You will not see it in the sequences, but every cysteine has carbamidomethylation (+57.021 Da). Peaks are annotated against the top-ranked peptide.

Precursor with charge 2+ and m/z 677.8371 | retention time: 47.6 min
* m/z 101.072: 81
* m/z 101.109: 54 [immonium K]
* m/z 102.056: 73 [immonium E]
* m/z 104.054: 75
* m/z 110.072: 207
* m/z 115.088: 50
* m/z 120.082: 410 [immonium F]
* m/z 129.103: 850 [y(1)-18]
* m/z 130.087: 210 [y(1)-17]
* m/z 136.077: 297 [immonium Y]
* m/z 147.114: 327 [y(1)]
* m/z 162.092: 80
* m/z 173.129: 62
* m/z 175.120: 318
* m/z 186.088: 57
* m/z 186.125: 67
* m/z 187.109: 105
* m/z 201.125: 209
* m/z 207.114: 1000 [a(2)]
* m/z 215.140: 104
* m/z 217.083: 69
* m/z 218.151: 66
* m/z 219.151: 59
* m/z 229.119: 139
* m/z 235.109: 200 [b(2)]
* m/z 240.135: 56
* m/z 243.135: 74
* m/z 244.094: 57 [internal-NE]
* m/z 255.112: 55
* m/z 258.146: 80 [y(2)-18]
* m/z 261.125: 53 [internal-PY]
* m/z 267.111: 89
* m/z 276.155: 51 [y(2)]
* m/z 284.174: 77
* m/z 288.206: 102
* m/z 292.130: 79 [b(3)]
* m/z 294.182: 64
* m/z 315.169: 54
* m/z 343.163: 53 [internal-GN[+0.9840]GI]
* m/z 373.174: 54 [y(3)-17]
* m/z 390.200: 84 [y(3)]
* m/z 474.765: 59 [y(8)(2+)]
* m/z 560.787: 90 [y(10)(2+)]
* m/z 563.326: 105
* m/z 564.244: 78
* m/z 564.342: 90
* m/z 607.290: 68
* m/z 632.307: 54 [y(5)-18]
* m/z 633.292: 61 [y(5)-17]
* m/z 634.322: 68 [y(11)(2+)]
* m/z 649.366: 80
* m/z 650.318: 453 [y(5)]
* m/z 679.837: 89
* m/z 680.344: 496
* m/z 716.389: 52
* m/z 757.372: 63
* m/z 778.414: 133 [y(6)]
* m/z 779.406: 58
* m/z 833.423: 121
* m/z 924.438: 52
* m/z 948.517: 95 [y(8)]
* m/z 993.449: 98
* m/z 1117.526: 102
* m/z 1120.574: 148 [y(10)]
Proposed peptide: SFGN[+0.9840]GIKPYNEK, probability 99%
Modified residues: deamidation on N4; Chemical formula: C61H91N15O20; Calculated mass: 1353.6565 Da; Precursor error: +2.3 ppm; Share of listed intensity explained: 57%; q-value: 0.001; Organism: Candida albicans; Order not fixed by the main ion series: G5-I6, P8-Y9

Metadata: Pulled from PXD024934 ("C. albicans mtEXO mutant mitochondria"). Sample organism: Candida albicans. Experimental condition: material: isolated mitochondria; extract: FASP trypsin digest. Proteolytic enzyme: trypsin. Which instrument and fragmentation? LTQ Orbitrap Elite and HCD.